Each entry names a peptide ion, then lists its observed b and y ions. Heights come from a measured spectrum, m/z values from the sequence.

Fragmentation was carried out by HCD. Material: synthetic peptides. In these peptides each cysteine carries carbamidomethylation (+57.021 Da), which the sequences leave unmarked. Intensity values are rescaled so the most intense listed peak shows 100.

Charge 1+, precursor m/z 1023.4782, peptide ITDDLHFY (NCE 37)
```text
mz=182.081 int=9 y1
mz=215.139 int=42 b2
mz=329.150 int=19 y2
mz=330.166 int=11 b3
mz=445.193 int=100 b4
mz=466.208 int=44 y3
mz=558.277 int=11 b5
mz=579.293 int=4 y4
mz=695.336 int=28 b6
```

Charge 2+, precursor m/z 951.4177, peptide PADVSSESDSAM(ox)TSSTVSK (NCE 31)
```text
mz=169.097 int=6 b2
mz=234.145 int=13 y2
mz=284.124 int=100 b3
mz=383.193 int=32 b4
mz=434.261 int=6 y4
mz=470.225 int=14 b5
mz=521.293 int=5 y5
mz=608.325 int=5 y6
mz=709.373 int=7 y7
mz=856.408 int=9 y8
mz=1014.477 int=7 y10
mz=1129.504 int=8 y11
mz=1216.536 int=19 y12
mz=1432.611 int=16 y14
mz=1519.643 int=45 y15
mz=1618.711 int=8 y16
```

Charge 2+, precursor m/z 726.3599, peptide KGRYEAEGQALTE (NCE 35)
```text
mz=148.060 int=32 y1
mz=249.108 int=98 y2
mz=342.225 int=7 b3
mz=353.188 int=2 b6++
mz=362.192 int=6 y3
mz=417.709 int=10 b7++
mz=433.229 int=1 y4
mz=446.220 int=16 b8++
mz=510.249 int=75 b9++
mz=545.767 int=100 b10++
mz=602.309 int=30 b11++
mz=634.331 int=16 b5
mz=652.833 int=9 b12++
mz=705.368 int=16 b6
mz=834.410 int=26 b7
mz=891.432 int=19 b8
mz=1019.490 int=32 b9
mz=1090.528 int=39 b10
mz=1203.612 int=16 b11
mz=1323.618 int=2 y12
```

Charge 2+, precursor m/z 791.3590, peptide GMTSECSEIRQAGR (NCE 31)
```text
mz=175.119 int=43 y1
mz=189.069 int=30 b2
mz=232.140 int=16 y2
mz=290.117 int=20 b3
mz=303.178 int=20 y3
mz=377.149 int=6 b4
mz=415.236 int=4 y7++
mz=431.236 int=43 y4
mz=458.752 int=13 y8++
mz=506.192 int=8 b5
mz=538.767 int=100 y9++
mz=587.337 int=5 y5
mz=603.288 int=11 y10++
mz=646.804 int=22 y11++
mz=697.328 int=36 y12++
mz=762.848 int=5 y13++
mz=829.464 int=5 y7
mz=882.297 int=6 b8
mz=916.496 int=9 y8
mz=995.381 int=7 b9
mz=1076.527 int=9 y9
mz=1151.482 int=17 b10
mz=1205.569 int=5 y10
mz=1279.541 int=6 b11
mz=1350.578 int=5 b12
mz=1407.599 int=27 b13
```

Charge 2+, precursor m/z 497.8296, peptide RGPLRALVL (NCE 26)
```text
mz=132.102 int=40 y1
mz=214.130 int=9 b2
mz=231.170 int=18 y2
mz=290.688 int=27 b5++
mz=326.206 int=12 b6++
mz=382.748 int=16 b7++
mz=424.267 int=11 b4
mz=432.282 int=100 b8++
mz=781.529 int=13 y7
mz=838.551 int=59 y8
```

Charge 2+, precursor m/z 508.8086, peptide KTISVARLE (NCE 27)
```text
mz=148.060 int=5 y1
mz=230.150 int=19 b2
mz=261.145 int=3 y2
mz=343.234 int=10 b3
mz=378.740 int=4 b7++
mz=394.237 int=2 y7++
mz=417.246 int=4 y3
mz=430.266 int=3 b4
mz=435.282 int=9 b8++
mz=488.283 int=23 y4
mz=529.334 int=6 b5
mz=587.351 int=16 y5
mz=600.372 int=1 b6
mz=674.383 int=71 y6
mz=756.473 int=2 b7
mz=787.467 int=88 y7
mz=888.515 int=100 y8
```

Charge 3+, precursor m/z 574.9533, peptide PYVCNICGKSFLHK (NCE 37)
```text
mz=147.113 int=96 y1
mz=261.123 int=100 b2
mz=284.172 int=50 y2
mz=360.192 int=22 b3
mz=397.256 int=16 y3
mz=602.319 int=15 y10++
mz=631.356 int=34 y5
mz=634.265 int=26 b5
mz=682.334 int=34 y11++
mz=816.473 int=46 y7
mz=976.503 int=44 y8
mz=1089.587 int=19 y9
```

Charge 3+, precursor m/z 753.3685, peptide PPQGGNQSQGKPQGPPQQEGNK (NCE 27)
```text
mz=147.113 int=10 y1
mz=195.113 int=7 b2
mz=261.156 int=11 y2
mz=318.177 int=30 y3
mz=323.171 int=5 b3
mz=447.220 int=18 y4
mz=540.265 int=11 b11++
mz=541.765 int=9 y10++
mz=575.278 int=8 y5
mz=588.791 int=12 b12++
mz=590.291 int=100 y11++
mz=652.821 int=13 b13++
mz=654.339 int=10 y12++
mz=679.316 int=10 b7
mz=681.331 int=15 b14++
mz=682.849 int=10 y13++
mz=729.858 int=10 b15++
mz=766.348 int=17 b8
mz=790.395 int=8 y15++
mz=842.414 int=15 b17++
mz=894.406 int=35 b9
mz=897.442 int=21 y8
mz=906.443 int=14 b18++
mz=939.956 int=8 y18++
mz=951.428 int=23 b10
mz=954.464 int=34 y9
mz=968.467 int=27 y19++
mz=970.964 int=26 b19++
mz=999.475 int=9 b20++
mz=1032.496 int=8 y20++
mz=1056.496 int=16 b21++
mz=1079.523 int=42 b11
mz=1081.023 int=13 y21++
mz=1179.575 int=90 y11
```

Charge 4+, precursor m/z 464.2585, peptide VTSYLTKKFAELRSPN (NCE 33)
```text
mz=133.061 int=9 y1
mz=201.123 int=19 b2
mz=230.114 int=15 y2
mz=317.146 int=8 y3
mz=393.709 int=2 y7++
mz=430.910 int=2 y11+++
mz=467.243 int=2 y8++
mz=468.605 int=6 y12+++
mz=473.247 int=23 y4
mz=522.959 int=31 y13+++
mz=531.291 int=28 y9++
mz=542.307 int=2 b14+++
mz=551.970 int=36 y14+++
mz=585.653 int=40 y15+++
mz=586.331 int=57 y5
mz=595.338 int=30 y10++
mz=645.862 int=72 y11++
mz=702.404 int=100 y12++
mz=715.373 int=40 y6
mz=783.936 int=70 y13++
mz=786.410 int=46 y7
mz=827.452 int=26 y14++
mz=933.479 int=52 y8
mz=1061.574 int=27 y9
mz=1189.669 int=3 y10
mz=1290.716 int=2 y11
```

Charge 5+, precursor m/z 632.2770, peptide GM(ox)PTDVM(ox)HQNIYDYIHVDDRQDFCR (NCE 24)
```text
mz=205.064 int=100 b2
mz=403.165 int=8 b4
mz=441.206 int=14 y6++
mz=449.867 int=10 y10+++
mz=482.218 int=14 y3
mz=487.561 int=7 y11+++
mz=498.719 int=47 y7++
mz=541.916 int=16 y12+++
mz=556.233 int=8 y8++
mz=605.767 int=19 y9++
mz=634.613 int=16 y14+++
mz=674.297 int=41 y10++
mz=730.839 int=20 y11++
mz=798.694 int=12 y18+++
mz=812.370 int=23 y12++
mz=869.884 int=20 y13++
mz=919.071 int=24 y21+++
mz=951.415 int=35 y14++
mz=952.754 int=12 y22+++
```